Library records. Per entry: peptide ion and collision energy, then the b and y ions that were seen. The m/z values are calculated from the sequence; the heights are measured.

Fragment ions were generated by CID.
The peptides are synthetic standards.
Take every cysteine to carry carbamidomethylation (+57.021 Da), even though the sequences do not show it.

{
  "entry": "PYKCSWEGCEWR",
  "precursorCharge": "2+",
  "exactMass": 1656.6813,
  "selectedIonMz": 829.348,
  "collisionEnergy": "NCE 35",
  "masses": [699.290, 1269.478, 707.293, 1109.447, 1022.415, 780.822, 951.403, 361.198, 836.336, 1297.498, 549.249, 1397.573, 389.218, 650.271, 636.281, 1483.577, 261.123, 1168.455, 490.241, 822.360, 1008.424, 635.242, 1560.636, 742.292, 476.205, 584.731, 511.711, 649.252, 504.716, 555.227, 411.684],
  "heights": [1000, 900, 675, 666, 354, 323, 281, 257, 206, 195, 139, 131, 106, 70, 62, 60, 49, 46, 44, 44, 38, 26, 14, 7, 5, 4, 3, 3, 2, 2, 2],
  "ann": ["y10²⁺", "y9", "y5", "y8", "y7", "y11²⁺", "b7", "y2", "y6", "b10", "b4", "y10", "b3", "y4", "b5", "b11", "b2", "b9", "y3", "b6", "b8", "y9²⁺", "y11", "b11²⁺", "b7²⁺", "b9²⁺", "y7²⁺", "b10²⁺", "b8²⁺", "y8²⁺", "b6²⁺"]
}

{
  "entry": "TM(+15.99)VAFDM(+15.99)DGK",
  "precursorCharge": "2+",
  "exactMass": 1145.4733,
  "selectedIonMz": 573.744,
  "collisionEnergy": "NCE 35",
  "masses": [898.398, 799.329, 728.292, 249.090, 348.159, 419.196, 581.224, 466.197, 566.264, 523.220, 943.354, 681.291, 204.134, 319.161, 828.327, 449.702, 1000.375, 400.168, 1045.433, 291.115],
  "heights": [1000, 854, 561, 480, 336, 195, 146, 110, 78, 78, 78, 60, 39, 35, 18, 14, 13, 12, 7, 1],
  "ann": ["y8", "y7", "y6", "b2", "b3", "b4", "y5", "y4", "b5", "y9²⁺", "b8", "b6", "y2", "y3", "b7", "y8²⁺", "b9", "y7²⁺", "y9", "y5²⁺"]
}

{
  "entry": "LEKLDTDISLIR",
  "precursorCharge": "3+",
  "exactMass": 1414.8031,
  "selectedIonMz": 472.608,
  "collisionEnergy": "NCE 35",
  "masses": [488.319, 408.211, 464.753, 401.287, 815.415, 288.203, 601.403, 587.346, 301.205, 651.867, 244.663, 508.269, 243.134, 466.756, 201.147, 175.119, 817.478, 409.243, 928.499, 700.388, 599.340, 371.229, 716.430, 350.697, 621.353, 358.719, 564.811, 300.174, 484.313, 1015.531, 523.298, 186.118, 1128.615, 1045.589, 932.505],
  "heights": [1000, 341, 291, 269, 253, 206, 137, 129, 120, 118, 88, 77, 75, 62, 62, 56, 54, 50, 34, 33, 30, 25, 23, 20, 19, 18, 17, 11, 7, 7, 6, 3, 2, 2, 1],
  "ann": ["y4", "b7²⁺", "b8²⁺", "y3", "b7", "y2", "y5", "y10²⁺", "y5²⁺", "y11²⁺", "y4²⁺", "b9²⁺", "b2", "y8²⁺", "y3²⁺", "y1", "y7", "y7²⁺", "b8", "b6", "b5", "b3", "y6", "b6²⁺", "b11²⁺", "y6²⁺", "b10²⁺", "b5²⁺", "b4", "b9", "y9²⁺", "b3²⁺", "b10", "y9", "y8"]
}

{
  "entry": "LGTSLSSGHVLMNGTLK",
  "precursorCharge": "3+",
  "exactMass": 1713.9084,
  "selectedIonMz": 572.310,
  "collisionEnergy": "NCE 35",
  "masses": [622.327, 772.909, 722.385, 678.869, 801.419, 776.433, 663.349, 535.295, 472.277, 506.784, 526.790, 875.502, 578.811, 438.255, 532.309, 470.248, 359.193, 728.367, 272.160, 677.843, 559.309, 171.113, 260.197, 784.909, 332.178, 418.266, 646.341, 592.311, 649.332, 840.421, 388.720, 703.362, 361.245, 939.489, 181.126, 1012.561, 1052.573, 1069.582, 1356.730, 1156.614, 1354.678],
  "heights": [1000, 631, 605, 537, 536, 253, 177, 158, 84, 80, 80, 73, 69, 65, 59, 59, 56, 48, 48, 46, 37, 35, 35, 27, 22, 20, 19, 19, 18, 18, 18, 11, 10, 6, 5, 3, 3, 2, 1, 1, 1],
  "ann": ["y12²⁺", "y15²⁺", "y14²⁺", "y13²⁺", "y16²⁺", "y7", "y6", "y10²⁺", "b5", "y9²⁺", "b11²⁺", "y8", "y11²⁺", "y8²⁺", "y5", "b10²⁺", "b4", "b15²⁺", "b3", "b14²⁺", "b6", "b2", "y2", "b16²⁺", "y6²⁺", "y4", "b7", "b12²⁺", "b13²⁺", "b9", "y7²⁺", "b8", "y3", "b10", "y3²⁺", "y9", "b11", "y10", "y13", "y11", "b14"]
}

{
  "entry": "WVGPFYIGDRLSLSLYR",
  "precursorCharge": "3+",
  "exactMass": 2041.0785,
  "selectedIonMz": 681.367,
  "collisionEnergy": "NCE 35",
  "masses": [878.973, 850.462, 928.507, 286.155, 851.499, 590.328, 646.870, 728.401, 326.195, 504.303, 538.298, 651.382, 801.936, 652.843, 343.176, 738.414, 750.361, 934.491, 1007.600, 561.817, 596.301, 863.445, 451.266, 338.182, 752.901, 920.466, 369.711, 696.359, 1035.493, 426.253, 440.229, 226.137, 1191.595, 1179.648],
  "heights": [1000, 120, 59, 39, 35, 34, 33, 15, 14, 12, 11, 11, 9, 8, 8, 8, 6, 6, 4, 4, 4, 3, 3, 3, 2, 2, 2, 1, 1, 1, 1, 1, 1, 1],
  "ann": ["y15²⁺", "y14²⁺", "y16²⁺", "b2", "y7", "y10²⁺", "y11²⁺", "y12²⁺", "y5²⁺", "y8²⁺", "y4", "y5", "y13²⁺", "b11²⁺", "b3", "y6", "b6", "b16²⁺", "y8", "y9²⁺", "b10²⁺", "b7", "y3", "y2", "b13²⁺", "b8", "y6²⁺", "b12²⁺", "b9", "y7²⁺", "b4", "y3²⁺", "b10", "y10"]
}

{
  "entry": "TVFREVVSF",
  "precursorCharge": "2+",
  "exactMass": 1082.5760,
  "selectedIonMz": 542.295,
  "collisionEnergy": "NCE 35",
  "masses": [831.472, 253.118, 732.404, 883.467, 459.756, 918.504, 352.187, 166.086, 451.255, 201.123, 416.240, 442.237, 504.293, 348.192, 736.399, 633.336, 366.706, 580.298],
  "heights": [1000, 571, 326, 302, 292, 251, 145, 142, 134, 83, 44, 37, 35, 29, 24, 22, 14, 8],
  "ann": ["b7", "y2", "b6", "y7", "b8²⁺", "b8", "y3", "y1", "y4", "b2", "b7²⁺", "y7²⁺", "b4", "b3", "y6", "b5", "b6²⁺", "y5"]
}

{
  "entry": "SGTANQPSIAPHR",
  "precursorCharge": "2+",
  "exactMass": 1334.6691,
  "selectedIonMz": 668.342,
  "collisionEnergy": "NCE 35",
  "masses": [777.437, 409.231, 480.268, 559.247, 927.453, 905.495, 856.416, 545.791, 1019.538, 596.315, 624.826, 1161.565, 680.384, 593.352, 510.273, 431.188, 581.286, 453.251, 656.300, 312.178, 1191.623, 743.332, 246.108, 389.222, 1090.575, 317.146, 1024.506],
  "heights": [1000, 502, 455, 209, 151, 119, 95, 92, 86, 81, 68, 67, 45, 44, 41, 40, 30, 26, 24, 22, 19, 17, 16, 15, 9, 8, 3],
  "ann": ["y7", "y3", "y4", "b6", "b10", "y8", "b9", "y10²⁺", "y9", "y11²⁺", "y12²⁺", "b12", "y6", "y5", "y9²⁺", "b5", "b12²⁺", "y8²⁺", "b7", "y2", "y11", "b8", "b3", "y7²⁺", "y10", "b4", "b11"]
}

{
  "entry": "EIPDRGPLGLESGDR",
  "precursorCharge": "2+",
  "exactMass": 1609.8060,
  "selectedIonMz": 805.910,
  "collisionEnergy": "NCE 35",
  "masses": [741.389, 578.807, 1000.506, 434.199, 1436.702, 684.847, 1177.621, 676.326, 733.348, 943.484, 611.315, 1048.579, 636.321, 563.242, 878.473, 935.495, 668.336, 846.432, 765.389, 661.341, 347.167, 1321.675, 468.251, 455.214, 589.314, 1271.634, 472.246, 423.719, 290.146, 383.198, 1368.687, 243.134, 340.187, 1156.607, 1481.771],
  "heights": [1000, 905, 246, 206, 205, 181, 175, 175, 101, 73, 49, 43, 30, 25, 25, 23, 20, 12, 12, 8, 8, 6, 5, 5, 4, 3, 3, 2, 2, 1, 1, 1, 1, 1, 1],
  "ann": ["y14²⁺", "y11²⁺", "y10", "y4", "b14", "y13²⁺", "b11", "y6", "y7", "y9", "b5", "b10", "y12²⁺", "y5", "b8", "b9", "b6", "y8", "b7", "b13²⁺", "y3", "b13", "b9²⁺", "b4", "b11²⁺", "y12", "y9²⁺", "y8²⁺", "y2", "b7²⁺", "y13", "b2", "b3", "y11", "y14"]
}

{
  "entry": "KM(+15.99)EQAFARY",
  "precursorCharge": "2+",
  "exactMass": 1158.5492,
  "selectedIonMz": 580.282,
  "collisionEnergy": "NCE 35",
  "masses": [884.426, 1031.462, 755.383, 627.325, 556.288, 489.745, 516.234, 409.219, 338.182, 405.180, 276.138, 751.344, 604.276, 822.381, 182.081, 533.239, 978.483, 376.176, 442.717, 378.195, 314.166, 267.123],
  "heights": [1000, 972, 636, 521, 438, 377, 280, 254, 173, 113, 101, 77, 63, 58, 27, 19, 16, 7, 5, 5, 4, 1],
  "ann": ["y7", "y8", "y6", "y5", "y4", "b8²⁺", "y8²⁺", "y3", "y2", "b3", "b2", "b6", "b5", "b7", "y1", "b4", "b8", "b6²⁺", "y7²⁺", "y6²⁺", "y5²⁺", "b4²⁺"]
}